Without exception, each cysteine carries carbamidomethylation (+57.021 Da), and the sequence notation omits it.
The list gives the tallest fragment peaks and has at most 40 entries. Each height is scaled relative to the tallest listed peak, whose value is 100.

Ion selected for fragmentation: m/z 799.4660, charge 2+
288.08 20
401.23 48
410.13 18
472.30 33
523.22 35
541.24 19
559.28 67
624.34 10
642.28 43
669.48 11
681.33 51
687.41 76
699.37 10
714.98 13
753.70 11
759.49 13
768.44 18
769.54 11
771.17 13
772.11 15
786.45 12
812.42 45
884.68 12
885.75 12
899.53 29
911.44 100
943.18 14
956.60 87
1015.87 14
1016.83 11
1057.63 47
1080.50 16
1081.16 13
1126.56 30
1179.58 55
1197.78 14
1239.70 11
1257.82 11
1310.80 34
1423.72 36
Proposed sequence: [Formyl]-QIASLTGLVQSALLR (probable, 90%)
PTMs: formylation on the N-terminus | Formula: C70H124N20O22 | Theoretical neutral mass: 1596.9199 Da | Precursor error: -1.5 ppm | Intensity explained: 84% | Cleavages seen: 11 of 14 | Order not shown by the fragments: Q1-A3, S4-L5
Annotation: y2 288.08, y3 401.23, b4-18 410.13, y4 472.30, b5-18 523.22, b5 541.24, y5 559.28, b6-18 624.34, b6 642.28, b7-18 681.33, y6 687.41, b7 699.37, y7-18 768.44, y7-18 M+1 769.54, y7 786.45, b8 812.42, y8 899.53, b9 911.44, y9 956.60, y10 1057.63, b11 1126.56, b12-18 1179.58, y12-18 1239.70, y12 1257.82, b13 1310.80, b14 1423.72

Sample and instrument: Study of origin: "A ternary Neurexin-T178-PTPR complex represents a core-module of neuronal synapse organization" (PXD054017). Species listed for the study: Mus musculus and Rattus norvegicus. Conditions of this sample: material: brain membrane fraction; treatment: affinity purification with anti-NRX1A; method: Orbitrap Elite, CID top10. Digestion: trypsin. Fragmentation method: CID. MS2 resolution: low (0.5 m/z tolerance).